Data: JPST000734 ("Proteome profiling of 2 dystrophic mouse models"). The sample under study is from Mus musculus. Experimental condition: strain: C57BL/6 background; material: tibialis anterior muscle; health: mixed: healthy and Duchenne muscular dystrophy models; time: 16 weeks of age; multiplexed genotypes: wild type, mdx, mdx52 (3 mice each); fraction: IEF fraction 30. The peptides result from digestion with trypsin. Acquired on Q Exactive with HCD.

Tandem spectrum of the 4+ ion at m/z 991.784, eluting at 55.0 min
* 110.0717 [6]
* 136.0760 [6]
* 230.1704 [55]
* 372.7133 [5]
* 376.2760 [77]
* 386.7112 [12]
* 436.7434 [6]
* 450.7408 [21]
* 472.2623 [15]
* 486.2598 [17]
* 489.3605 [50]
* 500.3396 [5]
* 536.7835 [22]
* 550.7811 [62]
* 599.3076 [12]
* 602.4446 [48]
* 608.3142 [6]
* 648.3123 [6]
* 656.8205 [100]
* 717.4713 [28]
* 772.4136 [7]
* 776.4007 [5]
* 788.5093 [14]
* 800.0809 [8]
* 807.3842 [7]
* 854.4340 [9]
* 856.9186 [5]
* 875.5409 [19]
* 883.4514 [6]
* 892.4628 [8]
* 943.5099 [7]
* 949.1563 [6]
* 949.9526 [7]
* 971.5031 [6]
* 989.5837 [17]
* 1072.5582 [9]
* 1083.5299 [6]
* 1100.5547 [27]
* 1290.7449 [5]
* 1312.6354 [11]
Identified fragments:
- 376.2760: y1 +K(tmt)
- 489.3605: y2 +L
- 602.4446: y3 +L
- 717.4713: y4 +D
- 788.5093: y5 +A
- 875.5409: y6 +S
- 989.5837: y7 +N
- 1290.7449: y10 +TSL
- 772.4136: b4
- 386.7112: b4(2+)
- 450.7408: b5(2+) +Q
- 971.5031: b6 +A
- 486.2598: b6(2+)
- 1100.5547: b7 +E
- 550.7811: b7(2+)
- 599.3076: b8(2+) +P
- 1312.6354: b9 +D
- 656.8205: b9(2+)
- 807.3842: b12(2+) +GTE(me)
- 856.9186: b13(2+) +V
- 949.9526: b15(2+) +AD
- 776.4007: b17(3+) +K(tmt)A
- 800.0809: b18(3+) +A
- 854.4340: b19(3+) +Y
- 883.4514: b5-17
- 1083.5299: b7-17
- 648.3123: b9-17(2+)
- 943.5099: a6
- 1072.5582: a7
- 500.3396: int. K(tmt)AA
- 136.0760: Imm-Y
- 230.1704: intact tag
Top candidate: (tmt)-QREEQAEPDGTE(me)VADK(tmt)AAYLTSLNSADLLK(tmt), 0.85
Theoretical neutral mass: 3963.1045 Da; Matched intensity: 90%; Bond coverage: 20 of 29; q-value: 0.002; Protein's organism: Mus musculus; Precursor neutral mass: 3963.107 Da